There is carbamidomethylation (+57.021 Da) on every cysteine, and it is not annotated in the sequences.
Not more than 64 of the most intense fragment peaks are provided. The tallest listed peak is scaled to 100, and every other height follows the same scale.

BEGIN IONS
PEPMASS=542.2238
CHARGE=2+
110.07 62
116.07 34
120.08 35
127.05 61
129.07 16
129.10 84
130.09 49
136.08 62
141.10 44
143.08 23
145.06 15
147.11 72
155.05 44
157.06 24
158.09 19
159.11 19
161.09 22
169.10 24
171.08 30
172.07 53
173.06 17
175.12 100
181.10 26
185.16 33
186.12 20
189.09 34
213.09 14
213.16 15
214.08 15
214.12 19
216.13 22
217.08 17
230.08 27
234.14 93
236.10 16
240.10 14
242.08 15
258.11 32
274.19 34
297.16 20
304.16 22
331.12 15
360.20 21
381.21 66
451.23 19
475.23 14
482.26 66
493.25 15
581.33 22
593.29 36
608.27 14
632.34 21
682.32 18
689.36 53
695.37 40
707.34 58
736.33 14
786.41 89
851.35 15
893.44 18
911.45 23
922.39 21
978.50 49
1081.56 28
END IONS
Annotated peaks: y1 (147.11), y2 (234.14), y3 (381.21), y5 (593.29), y6 (707.34), b2 (173.06), b3 (230.08), y1-H2O (129.10), y1-NH3 (130.09), y2-H2O (216.13), b2-H2O (155.05), a2 (145.06), F immonium (120.08)
Assignment: DGGM(+15.99)NPDFSK (99%)
Modifications: oxidation on M4
Elemental formula: C44H66N12O18S
Calculated mass: 1082.4339 Da
Precursor mass error: -0.8 ppm
Bond coverage: 7 of 9
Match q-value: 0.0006
Protein match: Protein seele (LOC118279620, A0A2H1VES3)
Order not shown by the fragments: D1-G2, P6-D7

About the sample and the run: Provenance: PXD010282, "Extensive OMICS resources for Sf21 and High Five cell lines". Species in the dataset: Spodoptera frugiperda and Trichoplusia ni. The sample: strain: Sf21; material: cells; extract: tryptic peptides, high pH reversed-phase prefractionated; method: MaxQuant Andromeda peak list, HCD FTMS. Digest: trypsin. Fragments with a clear isotope pattern were recalculated as singly charged ions.